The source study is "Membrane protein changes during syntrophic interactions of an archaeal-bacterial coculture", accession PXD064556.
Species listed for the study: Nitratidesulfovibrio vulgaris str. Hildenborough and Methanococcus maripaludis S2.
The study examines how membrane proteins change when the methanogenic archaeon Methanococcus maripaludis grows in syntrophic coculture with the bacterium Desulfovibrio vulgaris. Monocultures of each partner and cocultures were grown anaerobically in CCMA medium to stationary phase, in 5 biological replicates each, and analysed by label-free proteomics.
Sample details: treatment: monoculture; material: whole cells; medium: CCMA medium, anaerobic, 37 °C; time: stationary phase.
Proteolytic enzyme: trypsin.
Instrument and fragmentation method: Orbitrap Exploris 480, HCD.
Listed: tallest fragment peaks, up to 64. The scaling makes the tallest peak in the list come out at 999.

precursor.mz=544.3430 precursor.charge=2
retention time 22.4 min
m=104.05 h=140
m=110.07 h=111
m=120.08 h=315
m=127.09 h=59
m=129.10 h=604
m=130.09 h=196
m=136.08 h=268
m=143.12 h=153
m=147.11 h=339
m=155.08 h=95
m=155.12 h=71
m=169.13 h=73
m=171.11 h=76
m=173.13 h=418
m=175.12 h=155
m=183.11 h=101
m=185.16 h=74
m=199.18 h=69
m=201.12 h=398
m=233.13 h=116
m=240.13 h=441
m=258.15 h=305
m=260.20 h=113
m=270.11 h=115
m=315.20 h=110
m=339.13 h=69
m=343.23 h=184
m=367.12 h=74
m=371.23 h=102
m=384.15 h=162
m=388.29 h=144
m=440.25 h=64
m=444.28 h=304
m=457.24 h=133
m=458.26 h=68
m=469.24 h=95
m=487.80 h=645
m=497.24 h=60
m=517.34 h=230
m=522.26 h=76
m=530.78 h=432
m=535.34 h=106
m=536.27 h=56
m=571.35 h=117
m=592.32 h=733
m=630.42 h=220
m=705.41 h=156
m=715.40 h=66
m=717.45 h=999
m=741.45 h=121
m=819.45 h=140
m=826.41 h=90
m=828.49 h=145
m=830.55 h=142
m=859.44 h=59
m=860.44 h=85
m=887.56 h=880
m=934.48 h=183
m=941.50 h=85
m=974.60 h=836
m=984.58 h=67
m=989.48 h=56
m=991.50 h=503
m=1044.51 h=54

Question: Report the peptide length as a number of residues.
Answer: It has 10 residues.

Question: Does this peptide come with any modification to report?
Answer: No, none to report.

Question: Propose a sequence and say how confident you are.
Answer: LSGLSIEKLK
Reliability: 0.99

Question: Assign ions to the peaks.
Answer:
y(1) 147.11
y(2) 260.20
y(3) 388.29
y(4) 517.34
y(5) 630.42
y(6) 717.45
y(7) 830.55
y(8) 887.56
y(8)^2 444.28
y(9) 974.60
y(9)^2 487.80
b(2) 201.12
b(3) 258.15
b(4) 371.23
b(5) 458.26
b(6) 571.35
b(8) 828.49
y(1)-H2O 129.10
y(1)-NH3 130.09
b(2)-H2O 183.11
b(3)-H2O 240.13
b(5)-H2O 440.25
a(2) 173.13
a(4) 343.23
parent-H2O^2 535.34
internal-GL-CO 143.12
internal-GL 171.11

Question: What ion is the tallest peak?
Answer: The ion at m/z 717.45 is y(6), corresponding to the last 6 residues (SIEKLK), charge 1+.